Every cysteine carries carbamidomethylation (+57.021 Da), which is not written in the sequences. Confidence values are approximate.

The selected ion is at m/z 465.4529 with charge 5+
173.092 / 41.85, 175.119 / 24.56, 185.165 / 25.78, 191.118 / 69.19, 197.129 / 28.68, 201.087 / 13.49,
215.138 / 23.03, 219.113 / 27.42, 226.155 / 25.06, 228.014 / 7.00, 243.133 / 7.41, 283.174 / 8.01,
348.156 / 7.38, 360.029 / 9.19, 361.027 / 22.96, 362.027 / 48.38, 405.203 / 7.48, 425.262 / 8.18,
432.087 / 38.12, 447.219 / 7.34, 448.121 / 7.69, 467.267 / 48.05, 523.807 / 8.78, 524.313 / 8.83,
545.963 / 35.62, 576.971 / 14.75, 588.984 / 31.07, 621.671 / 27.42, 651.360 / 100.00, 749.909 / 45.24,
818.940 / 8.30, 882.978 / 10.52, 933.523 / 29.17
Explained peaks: 173.092 [int(AE-CO)], 175.119 [y1], 191.118 [a2], 201.087 [int(AE)], 215.138 [int(EI-CO)], 219.113 [b2], 226.155 [int(PK)], 243.133 [int(EI)], 283.174 [int(GPK)], 348.156 [b3], 425.262 [y3], 467.267 [y8²⁺], 523.807 [y9²⁺], 524.313 [y9²⁺ iso1], 545.963 [y14³⁺], 621.671 [y17³⁺], 651.360 [y5], 749.909 [y13²⁺], 933.523 [y8]
Potential peptides:
#1 FAEIVGAHGFTFIGPKPEHIR: 0.99
Modified residues: none; Chemical formula: C110H163N29O27; Monoisotopic mass: 2322.2273 Da; Precursor error: +0.3 ppm; Explained intensity: 68%; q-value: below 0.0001; Stretches of unproven order: F1-A2, V5-A7, G9-F12, G14-K16, P17-E18, H19-I20

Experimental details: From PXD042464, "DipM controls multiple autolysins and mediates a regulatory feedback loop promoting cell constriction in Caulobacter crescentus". The sample was taken from Caulobacter vibrioides. Conditions of this sample: strain: NA1000 derivative; material: cells; extract: anti-FLAG co-immunoprecipitation after formaldehyde crosslinking. Proteins were digested with trypsin. Spectra were recorded on Q Exactive Plus using HCD fragmentation.